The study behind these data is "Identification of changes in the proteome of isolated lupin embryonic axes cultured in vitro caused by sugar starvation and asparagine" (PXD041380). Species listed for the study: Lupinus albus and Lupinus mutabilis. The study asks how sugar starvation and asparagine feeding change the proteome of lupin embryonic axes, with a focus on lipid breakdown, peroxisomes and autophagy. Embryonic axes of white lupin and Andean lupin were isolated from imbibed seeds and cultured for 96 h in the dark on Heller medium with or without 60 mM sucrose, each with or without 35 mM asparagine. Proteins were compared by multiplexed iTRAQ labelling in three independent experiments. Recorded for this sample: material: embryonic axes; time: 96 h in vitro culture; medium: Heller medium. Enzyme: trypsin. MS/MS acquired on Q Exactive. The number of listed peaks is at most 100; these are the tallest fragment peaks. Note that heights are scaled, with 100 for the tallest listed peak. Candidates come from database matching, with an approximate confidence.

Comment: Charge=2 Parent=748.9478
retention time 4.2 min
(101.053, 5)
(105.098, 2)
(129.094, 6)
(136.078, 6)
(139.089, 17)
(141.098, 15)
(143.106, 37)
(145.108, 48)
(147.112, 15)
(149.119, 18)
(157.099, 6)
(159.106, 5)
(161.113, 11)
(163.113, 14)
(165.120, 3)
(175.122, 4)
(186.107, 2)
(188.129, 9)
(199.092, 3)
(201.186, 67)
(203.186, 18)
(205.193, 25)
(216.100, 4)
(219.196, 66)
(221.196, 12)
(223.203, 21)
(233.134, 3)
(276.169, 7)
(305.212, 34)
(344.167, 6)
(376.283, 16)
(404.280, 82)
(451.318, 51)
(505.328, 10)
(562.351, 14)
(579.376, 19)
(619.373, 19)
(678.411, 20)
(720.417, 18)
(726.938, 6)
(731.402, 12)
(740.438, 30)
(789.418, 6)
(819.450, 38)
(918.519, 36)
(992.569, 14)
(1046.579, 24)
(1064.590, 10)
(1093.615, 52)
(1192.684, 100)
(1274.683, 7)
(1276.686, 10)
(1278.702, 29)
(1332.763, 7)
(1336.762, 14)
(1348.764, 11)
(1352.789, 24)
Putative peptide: (itraq8)-VTNEAVQK(itraq8)
Certainty: 0.99
Molecular formula: C51[13C]14H113N17[15N]2O20
Calculated monoisotopic mass: 1495.8820 Da
Precursor mass error: -0.6 ppm
Share of listed intensity explained: 38%
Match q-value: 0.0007
Neutral mass: 1495.881 Da
Peaks accounted for:
mz,ion
305.212,tag ion
376.283,a1
404.280,b1
451.318,y1
505.328,b2
562.351,y2-NH3
579.376,y2
619.373,b3
740.438,parent-NH3^2
819.450,b5
918.519,b6
992.569,y6
1046.579,b7
1093.615,y7